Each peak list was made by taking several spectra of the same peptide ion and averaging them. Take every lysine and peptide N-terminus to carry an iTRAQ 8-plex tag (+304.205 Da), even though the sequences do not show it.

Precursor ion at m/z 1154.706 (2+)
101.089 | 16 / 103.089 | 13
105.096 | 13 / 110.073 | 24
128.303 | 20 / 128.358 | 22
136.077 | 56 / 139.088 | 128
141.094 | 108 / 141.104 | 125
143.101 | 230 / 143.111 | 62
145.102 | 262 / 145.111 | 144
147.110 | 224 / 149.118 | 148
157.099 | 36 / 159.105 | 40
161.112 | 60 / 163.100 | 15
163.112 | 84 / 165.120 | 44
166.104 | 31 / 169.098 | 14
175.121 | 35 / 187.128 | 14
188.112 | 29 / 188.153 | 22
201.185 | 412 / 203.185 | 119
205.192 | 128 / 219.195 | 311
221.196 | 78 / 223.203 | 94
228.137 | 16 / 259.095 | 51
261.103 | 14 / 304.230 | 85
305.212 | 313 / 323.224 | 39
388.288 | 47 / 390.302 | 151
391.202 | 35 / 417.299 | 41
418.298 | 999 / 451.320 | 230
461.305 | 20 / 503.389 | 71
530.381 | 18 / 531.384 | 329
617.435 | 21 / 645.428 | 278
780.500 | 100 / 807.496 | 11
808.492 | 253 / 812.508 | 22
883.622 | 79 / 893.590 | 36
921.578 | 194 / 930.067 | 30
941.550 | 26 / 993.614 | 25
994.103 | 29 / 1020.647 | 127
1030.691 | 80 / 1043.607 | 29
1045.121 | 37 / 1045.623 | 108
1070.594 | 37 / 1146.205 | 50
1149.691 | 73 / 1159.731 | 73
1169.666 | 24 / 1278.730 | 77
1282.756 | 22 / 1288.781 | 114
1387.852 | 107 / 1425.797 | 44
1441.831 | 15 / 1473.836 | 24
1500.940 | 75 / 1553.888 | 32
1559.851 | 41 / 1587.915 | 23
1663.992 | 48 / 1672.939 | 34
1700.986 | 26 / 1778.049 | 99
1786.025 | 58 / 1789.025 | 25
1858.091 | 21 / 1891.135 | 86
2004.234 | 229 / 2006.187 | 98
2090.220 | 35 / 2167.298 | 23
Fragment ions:
451.320 → y1
883.622 → y2
1030.691 → y3
1159.731 → y4
1288.781 → y5
1387.852 → y6
1500.940 → y7
1663.992 → y8
1778.049 → y9
1891.135 → y10
418.298 → b1
531.384 → b2
645.428 → b3
808.492 → b4
921.578 → b5
1020.647 → b6
1149.691 → b7
1278.730 → b8
1425.797 → b9
1858.091 → b10
390.302 → a1
503.389 → a2
617.435 → a3
780.500 → a4
893.590 → a5
1146.205 → precursor-NH3++
228.137 → IN internal
259.095 → EE internal
391.202 → INY internal
136.077 → immonium Y
305.212 → cleaved tag
Possible peptides:
1. LINYLVEEFKK | 99%
PTMs: only the fixed ones
Theoretical neutral mass: 2307.3970 Da
Matched intensity: 49%
Backbone bonds with an ion: 10 of 10
Source protein: Chaperone protein DnaK (dnaK, P0A6Y8)
Protein positions: 236-246
Species: Escherichia coli
Residues whose order the peaks leave open: none

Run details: Organism of origin: Escherichia coli. Ions fragmented via HCD.